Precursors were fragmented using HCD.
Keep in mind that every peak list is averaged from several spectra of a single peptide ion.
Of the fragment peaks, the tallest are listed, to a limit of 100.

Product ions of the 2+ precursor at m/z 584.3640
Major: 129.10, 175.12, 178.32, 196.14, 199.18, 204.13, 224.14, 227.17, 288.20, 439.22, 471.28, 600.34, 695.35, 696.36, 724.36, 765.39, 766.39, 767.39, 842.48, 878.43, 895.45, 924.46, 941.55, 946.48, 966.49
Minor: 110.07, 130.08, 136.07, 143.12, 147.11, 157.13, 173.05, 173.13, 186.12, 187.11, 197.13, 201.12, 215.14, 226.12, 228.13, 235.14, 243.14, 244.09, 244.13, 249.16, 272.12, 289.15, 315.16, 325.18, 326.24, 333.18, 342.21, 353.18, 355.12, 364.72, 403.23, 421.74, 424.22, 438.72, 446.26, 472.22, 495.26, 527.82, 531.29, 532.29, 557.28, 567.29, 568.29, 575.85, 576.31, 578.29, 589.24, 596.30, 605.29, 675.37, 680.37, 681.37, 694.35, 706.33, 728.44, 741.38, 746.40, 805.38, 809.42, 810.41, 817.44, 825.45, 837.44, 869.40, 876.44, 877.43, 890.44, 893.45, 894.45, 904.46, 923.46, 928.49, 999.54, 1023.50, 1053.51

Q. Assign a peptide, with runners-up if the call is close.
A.
1. LIVNKPQSLR (0.99)

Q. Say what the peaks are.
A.
600.34: y5
941.55: y8
199.18: a2
842.48: y7
288.20: y2
227.17: b2
471.28: y8++
175.12: y1
728.44: y6
421.74: y7++
527.82: y9++
364.72: y6++
575.85: p-NH3++
342.21: int(VNK)
326.24: b3
825.45: y7-NH3

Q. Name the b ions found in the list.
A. b2 and b3.

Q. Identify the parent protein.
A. Glutathione synthetase (gshB, P04425), residues 111 to 120.

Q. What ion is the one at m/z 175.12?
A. What appears at m/z 175.12 is y1, namely the last residue (R), charge 1+.